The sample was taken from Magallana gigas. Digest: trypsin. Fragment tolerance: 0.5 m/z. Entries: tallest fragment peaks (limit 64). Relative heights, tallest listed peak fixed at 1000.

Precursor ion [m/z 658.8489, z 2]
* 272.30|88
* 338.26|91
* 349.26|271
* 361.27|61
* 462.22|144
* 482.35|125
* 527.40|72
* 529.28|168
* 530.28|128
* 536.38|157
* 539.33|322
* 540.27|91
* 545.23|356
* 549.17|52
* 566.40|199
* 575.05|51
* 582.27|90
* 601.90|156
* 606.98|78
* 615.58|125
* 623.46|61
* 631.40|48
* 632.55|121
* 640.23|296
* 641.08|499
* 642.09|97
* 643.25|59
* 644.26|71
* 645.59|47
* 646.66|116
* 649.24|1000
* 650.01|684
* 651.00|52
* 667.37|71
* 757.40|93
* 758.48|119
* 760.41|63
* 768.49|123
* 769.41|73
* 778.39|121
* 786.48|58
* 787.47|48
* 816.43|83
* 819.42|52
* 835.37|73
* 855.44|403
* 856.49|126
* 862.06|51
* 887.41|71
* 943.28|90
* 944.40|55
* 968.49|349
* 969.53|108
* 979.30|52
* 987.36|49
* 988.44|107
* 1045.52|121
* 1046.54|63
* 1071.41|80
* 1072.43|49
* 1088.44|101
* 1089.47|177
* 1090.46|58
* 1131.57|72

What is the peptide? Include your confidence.
NAYISTQGPLPR
P(correct): 99%
Also possible: -

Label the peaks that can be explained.
| m/z | ion |
|---|---|
| 855.44 | y8 |
| 968.49 | y9 |
| 539.33 | y5 |
| 349.26 | b3 |
| 566.40 | y10²⁺ |
| 601.90 | y11²⁺ |
| 462.22 | b4 |
| 856.49 | y8 iso1 |
| 482.35 | y4 |
| 768.49 | y7 |
| 1045.52 | b10 |
| 778.39 | b7 |
| 969.53 | y9 iso1 |
| 540.27 | y5 iso1 |
| 272.30 | y2 |
| 835.37 | b8 |
| 769.41 | y7 iso1 |
| 1131.57 | y10 |
| 667.37 | y6 |
| 760.41 | b7-H2O |
| 1046.54 | b10 iso1 |
| 549.17 | b5 |

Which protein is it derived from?
Tyrosine-protein phosphatase non-receptor type 9 (CGI_10020162, K1QFA5), residues 528 to 539 (shared; other genes: 1).

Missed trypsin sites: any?
Missed sites: 0.

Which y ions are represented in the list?
y2, y4, y5, y6, y7, y8, y9, y10 and y11.